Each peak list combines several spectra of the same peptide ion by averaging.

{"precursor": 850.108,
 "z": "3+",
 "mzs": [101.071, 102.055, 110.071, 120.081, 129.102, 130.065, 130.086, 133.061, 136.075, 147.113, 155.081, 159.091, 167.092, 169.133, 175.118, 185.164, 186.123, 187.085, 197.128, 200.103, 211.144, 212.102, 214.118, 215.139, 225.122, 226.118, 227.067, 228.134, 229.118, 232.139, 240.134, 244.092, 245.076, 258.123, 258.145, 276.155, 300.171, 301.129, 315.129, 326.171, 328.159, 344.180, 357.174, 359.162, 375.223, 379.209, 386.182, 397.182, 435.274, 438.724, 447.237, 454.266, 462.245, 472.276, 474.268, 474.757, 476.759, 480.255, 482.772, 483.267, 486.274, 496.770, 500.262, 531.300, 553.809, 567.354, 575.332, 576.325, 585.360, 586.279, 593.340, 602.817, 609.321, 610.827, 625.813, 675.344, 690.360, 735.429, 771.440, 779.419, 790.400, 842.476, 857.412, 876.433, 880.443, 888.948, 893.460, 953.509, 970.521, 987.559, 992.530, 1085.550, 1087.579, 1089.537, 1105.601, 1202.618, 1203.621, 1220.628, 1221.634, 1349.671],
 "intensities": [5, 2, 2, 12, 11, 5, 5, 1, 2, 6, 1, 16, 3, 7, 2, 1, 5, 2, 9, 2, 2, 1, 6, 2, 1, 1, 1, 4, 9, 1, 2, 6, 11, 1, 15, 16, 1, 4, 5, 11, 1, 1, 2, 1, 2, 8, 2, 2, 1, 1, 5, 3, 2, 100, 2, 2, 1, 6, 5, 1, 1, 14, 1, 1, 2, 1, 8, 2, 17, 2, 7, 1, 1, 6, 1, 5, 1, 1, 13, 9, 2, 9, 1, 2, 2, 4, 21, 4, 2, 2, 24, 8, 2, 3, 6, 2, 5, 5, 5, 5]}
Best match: (cm)-AIHTLWNVLDELDQAWLPVEK - very strong, 98%
PTMs: carboxymethylation on the N-terminus
Calculated monoisotopic mass: 2547.3009 Da
Bonds covered: 10 of 20
Source protein: 2,3-bisphosphoglycerate-dependent phosphoglycerate mutase (gpmA, P62707)
Residues: 63-83
Interpreted peaks: 101.071 -> imm Q, 102.055 -> a1, 110.071 -> imm H, 129.102 -> y1-H2O, 130.086 -> y1-NH3, 147.113 -> y1, 159.091 -> imm W, 169.133 -> internal-PV-CO, 186.123 -> internal-NV-CO, 197.128 -> internal-PV, 200.103 -> internal-QA, 211.144 -> internal-LP, 214.118 -> internal-NV, 215.139 -> a2, 225.122 -> b2-H2O, 227.067 -> internal-DE-H2O, 229.118 -> internal-LD, 244.092 -> internal-DQ, 245.076 -> internal-DE, 258.123 -> internal-AW, 258.145 -> y2-H2O, 276.155 -> y2, 300.171 -> internal-LW, 301.129 -> internal-WN, 315.129 -> internal-DQA, 326.171 -> internal-PVE, 357.174 -> internal-LDQ, 375.223 -> y3, 386.182 -> internal-QAW, 438.724 -> b7-H2O++, 454.266 -> y4-H2O, 472.276 -> y4, 553.809 -> b9++, 567.354 -> y5-H2O, 585.360 -> y5, 771.440 -> y6, 842.476 -> y7, 876.433 -> b7-H2O, 880.443 -> b15-H2O++, 953.509 -> y8-NH3, 1085.550 -> y9, 1203.621 -> b10-H2O, 1221.634 -> b10

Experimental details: Taxonomy: Escherichia coli. Method used for fragmentation: HCD.